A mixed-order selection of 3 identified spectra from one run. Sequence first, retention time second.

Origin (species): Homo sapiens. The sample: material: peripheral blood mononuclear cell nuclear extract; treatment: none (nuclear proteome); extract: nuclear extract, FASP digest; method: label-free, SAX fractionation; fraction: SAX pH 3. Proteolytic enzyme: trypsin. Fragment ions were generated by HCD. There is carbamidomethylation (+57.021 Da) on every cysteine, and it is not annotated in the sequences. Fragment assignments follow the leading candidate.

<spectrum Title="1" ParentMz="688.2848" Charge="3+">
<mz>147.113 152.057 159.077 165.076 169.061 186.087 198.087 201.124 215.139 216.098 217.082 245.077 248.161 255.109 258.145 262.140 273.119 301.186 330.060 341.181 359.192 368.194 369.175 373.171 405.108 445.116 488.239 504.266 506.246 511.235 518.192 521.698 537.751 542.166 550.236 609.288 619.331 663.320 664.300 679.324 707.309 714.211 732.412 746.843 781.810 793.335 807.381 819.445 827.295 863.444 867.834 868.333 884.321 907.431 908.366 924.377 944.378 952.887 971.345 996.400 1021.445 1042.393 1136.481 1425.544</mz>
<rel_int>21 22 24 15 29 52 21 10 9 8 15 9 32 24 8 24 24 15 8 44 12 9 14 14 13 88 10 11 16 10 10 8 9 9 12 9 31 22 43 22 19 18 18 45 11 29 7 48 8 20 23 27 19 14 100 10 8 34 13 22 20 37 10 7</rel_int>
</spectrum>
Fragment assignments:
y1 +K 147.113
y2 +D 262.140
y4 +LE 504.266
y5 +C 664.300
y6 +E 793.335
y7 +N[+0.9840] 908.366
y8 +I 1021.445
y8^2+ 511.235
y9 +D 1136.481
y11 +CE 1425.544
y12^2+ +H 781.810
y14^2+ +GD 867.834
y15^2+ +L 924.377
y16^2+ +G 952.887
y17^2+ +S 996.400
b2 +AS 159.077
b3 +G 216.098
b10 1042.393
b10^2+ 521.698
y3-H2O 373.171
y16-NH3^2+ 944.378
b3-H2O 198.087
b5-H2O 368.194
internal SGL 258.145
internal CED 405.108
internal CEDI 518.192
internal DHCE 542.166
y14^2+ isotope 868.333
Top candidate: ASGLGDHCEDIN[+0.9840]ECLEDK (confidence 99%)
RT (min): 46.4

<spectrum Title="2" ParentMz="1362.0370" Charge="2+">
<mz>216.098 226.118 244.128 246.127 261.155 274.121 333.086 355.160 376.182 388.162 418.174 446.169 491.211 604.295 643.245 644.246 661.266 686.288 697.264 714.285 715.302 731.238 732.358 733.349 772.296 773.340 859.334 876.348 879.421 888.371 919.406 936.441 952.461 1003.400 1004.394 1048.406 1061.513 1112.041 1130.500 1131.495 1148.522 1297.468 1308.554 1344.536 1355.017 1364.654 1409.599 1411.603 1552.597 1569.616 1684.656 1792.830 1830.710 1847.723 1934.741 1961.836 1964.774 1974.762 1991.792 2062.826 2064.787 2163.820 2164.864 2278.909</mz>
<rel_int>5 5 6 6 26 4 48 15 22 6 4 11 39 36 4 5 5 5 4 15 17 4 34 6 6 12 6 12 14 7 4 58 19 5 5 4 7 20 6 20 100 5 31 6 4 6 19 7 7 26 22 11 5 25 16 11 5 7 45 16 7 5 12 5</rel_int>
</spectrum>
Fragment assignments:
y2 +NK 261.155
y3 +D 376.182
y4 +D 491.211
y5 +L 604.295
y6 +Q 732.358
y7 +F 879.421
y8 +G 936.441
y10 +PD 1148.522
y11 +C 1308.554
y12 +T 1409.599
y13 +C 1569.616
y14 +D 1684.656
y15 +Y 1847.723
y16 +S 1934.741
y17 +G 1991.792
y18 +A 2062.826
b3 +GDC 333.086
b4 +I 446.169
b6 +NT 661.266
b9 +AGS 876.348
y2-NH3 244.128
y8-NH3 919.406
y10-H2O 1130.500
y10-NH3 1131.495
y13-NH3 1552.597
y15-NH3 1830.710
y17-NH3 1974.762
b6-H2O 643.245
b7-H2O 714.285
b8-NH3 772.296
b9-NH3 859.334
a4 418.174
internal NT 216.098
internal CI-CO 246.127
internal CI 274.121
internal CIN 388.162
Top candidate: GDCINTAGSYDCTCPDGFQLDDNK (confidence 99%)
RT (min): 100.0

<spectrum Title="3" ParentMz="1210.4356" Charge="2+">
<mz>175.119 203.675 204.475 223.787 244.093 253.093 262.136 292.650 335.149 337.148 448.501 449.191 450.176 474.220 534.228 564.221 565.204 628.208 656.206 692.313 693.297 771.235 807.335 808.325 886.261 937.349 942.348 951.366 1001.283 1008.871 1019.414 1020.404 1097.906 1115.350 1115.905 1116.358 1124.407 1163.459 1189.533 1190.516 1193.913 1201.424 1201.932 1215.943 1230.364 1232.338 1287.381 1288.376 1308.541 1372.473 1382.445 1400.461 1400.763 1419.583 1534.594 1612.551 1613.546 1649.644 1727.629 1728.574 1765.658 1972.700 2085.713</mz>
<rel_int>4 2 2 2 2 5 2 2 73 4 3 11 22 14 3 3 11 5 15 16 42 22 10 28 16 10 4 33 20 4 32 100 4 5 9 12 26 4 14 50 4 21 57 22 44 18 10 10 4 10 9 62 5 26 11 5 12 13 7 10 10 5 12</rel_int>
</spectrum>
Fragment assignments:
y1 +R 175.119
y2 +C 335.149
y3 +N[+0.9840] 450.176
y4 +D 565.204
y5 +K 693.297
y6 +D 808.325
y8 +PD 1020.404
y10 +GI 1190.516
y12 +ND 1419.583
y13 +D 1534.594
y14 +D 1649.644
y16^2+ +HD 951.366
y17^2+ +D 1008.871
y19^2+ +AC 1124.407
b3 +GDA 244.093
b6 +CDH 656.206
b7 +D 771.235
b8 +D 886.261
b9 +D 1001.283
b10 +N 1115.350
b11 +D 1230.364
b12 +G 1287.381
b13 +I 1400.461
b15 +PD 1612.551
b19 2085.713
y16-H2O^2+ 942.348
y19-NH3^2+ 1115.905
b13-H2O 1382.445
a13 1372.473
parent-H2O^2+ 1201.424
parent-NH3^2+ 1201.932
internal DH 253.093
b12 isotope 1288.376
Top candidate: GDACDHDDDNDGIPDDKDN[+0.9840]CR (confidence 99%)
RT (min): 19.4